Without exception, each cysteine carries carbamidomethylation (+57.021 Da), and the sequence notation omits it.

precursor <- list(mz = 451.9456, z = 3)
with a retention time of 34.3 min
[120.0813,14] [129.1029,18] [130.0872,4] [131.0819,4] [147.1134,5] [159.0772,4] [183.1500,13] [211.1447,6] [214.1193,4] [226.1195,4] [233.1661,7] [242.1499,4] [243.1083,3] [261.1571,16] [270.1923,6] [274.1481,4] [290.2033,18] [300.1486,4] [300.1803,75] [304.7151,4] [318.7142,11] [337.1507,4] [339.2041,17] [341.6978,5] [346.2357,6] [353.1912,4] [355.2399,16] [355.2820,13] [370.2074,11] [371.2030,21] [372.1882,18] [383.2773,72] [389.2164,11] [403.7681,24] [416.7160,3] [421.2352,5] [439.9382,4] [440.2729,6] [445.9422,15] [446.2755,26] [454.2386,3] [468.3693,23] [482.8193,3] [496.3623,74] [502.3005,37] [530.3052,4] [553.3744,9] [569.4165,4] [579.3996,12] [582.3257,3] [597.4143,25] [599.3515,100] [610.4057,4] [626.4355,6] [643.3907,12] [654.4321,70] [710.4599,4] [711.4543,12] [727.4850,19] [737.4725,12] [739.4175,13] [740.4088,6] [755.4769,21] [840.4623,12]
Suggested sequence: RLLLTGTPLQNK
Confidence in the match: 50%
Close rivals: RILLTGTPLQNK - 50%
Observed mass: 1352.815 Da
Peak annotations (best match):
- y1-H2O, 129.1029
- y1-NH3, 130.0872
- y2++, 131.0819
- y1, 147.1134
- internal-TG, 159.0772
- internal-PL-CO, 183.1500
- internal-PL, 211.1447
- internal-LQ, 242.1499
- internal-QN, 243.1083
- y2, 261.1571
- b2, 270.1923
- b5-H2O++, 290.2033
- y5++, 300.1803
- b6-H2O++, 318.7142
- internal-PLQ, 339.2041
- y6-H2O++, 341.6978
- a3, 355.2820
- y7-H2O++, 370.2074
- y3-H2O, 371.2030
- y3-NH3, 372.1882
- b3, 383.2773
- y3, 389.2164
- prec-H2O+++, 445.9422
- prec-NH3+++, 446.2755
- a4, 468.3693
- b4, 496.3623
- y4, 502.3005
- a5, 569.4165
- b5-H2O, 579.3996
- y5-NH3, 582.3257
- b5, 597.4143
- y5, 599.3515
- a6, 626.4355
- b6, 654.4321
- a7, 727.4850
- b7-H2O, 737.4725
- y7-H2O, 739.4175
- b7, 755.4769
- y8-H2O, 840.4623

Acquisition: Organism of origin: Homo sapiens. Protease: trypsin. Peptide fragmentation: HCD.